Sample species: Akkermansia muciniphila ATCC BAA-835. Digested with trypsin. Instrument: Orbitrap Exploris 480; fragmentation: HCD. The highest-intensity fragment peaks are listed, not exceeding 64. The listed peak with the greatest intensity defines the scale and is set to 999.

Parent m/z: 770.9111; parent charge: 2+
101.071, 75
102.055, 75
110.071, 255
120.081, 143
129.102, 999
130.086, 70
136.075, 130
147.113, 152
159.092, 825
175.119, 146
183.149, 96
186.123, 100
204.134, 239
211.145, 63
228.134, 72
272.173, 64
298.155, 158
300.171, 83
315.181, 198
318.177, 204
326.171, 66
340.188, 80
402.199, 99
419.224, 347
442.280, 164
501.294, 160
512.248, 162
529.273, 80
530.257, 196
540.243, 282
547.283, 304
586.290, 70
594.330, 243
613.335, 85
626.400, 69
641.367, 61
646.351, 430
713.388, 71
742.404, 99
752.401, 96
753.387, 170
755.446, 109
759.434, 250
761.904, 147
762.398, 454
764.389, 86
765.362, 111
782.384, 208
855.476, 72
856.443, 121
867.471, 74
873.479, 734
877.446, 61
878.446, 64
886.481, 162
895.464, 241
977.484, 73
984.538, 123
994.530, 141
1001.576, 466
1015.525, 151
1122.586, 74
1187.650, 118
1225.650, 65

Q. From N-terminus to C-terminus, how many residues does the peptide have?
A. Residue count: 13.

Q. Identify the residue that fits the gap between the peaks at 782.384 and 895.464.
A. The spacing comes out at 113.080. That corresponds to leucine or isoleucine (L/I), residue mass 113.084.

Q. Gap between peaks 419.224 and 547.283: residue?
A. The two peaks differ by 128.059; this matches glutamine (Q), residue mass 128.059.

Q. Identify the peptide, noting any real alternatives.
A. (-17.03)-QEIWKNIVQTNGK 99%

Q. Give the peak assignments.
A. imm. Q (101.071); imm. E (102.055); y1-H2O (129.102); y1-NH3 (130.086); y1 (147.113); imm. W (159.092); y2-H2O (186.123); y2 (204.134); internal NI (228.134); internal IW (300.171); internal WK (315.181); y3 (318.177); a3 (326.171); y4-NH3 (402.199); y4 (419.224); y9²⁺ (501.294); a4 (512.248); y5-H2O (529.273); y5-NH3 (530.257); b4 (540.243); y5 (547.283); y10²⁺ (594.330); y6 (646.351); y7-NH3 (742.404); y7 (759.434); p-H2O²⁺ (761.904); p-NH3²⁺ (762.398); b6-NH3 (765.362); b6 (782.384); y8-H2O (855.476); y8-NH3 (856.443); a7 (867.471); y8 (873.479); b7-NH3 (878.446); b7 (895.464); y9-NH3 (984.538); b8 (994.530); y9 (1001.576); b9 (1122.586); y10 (1187.650)

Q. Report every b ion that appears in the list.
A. b4, b6, b7, b8 and b9.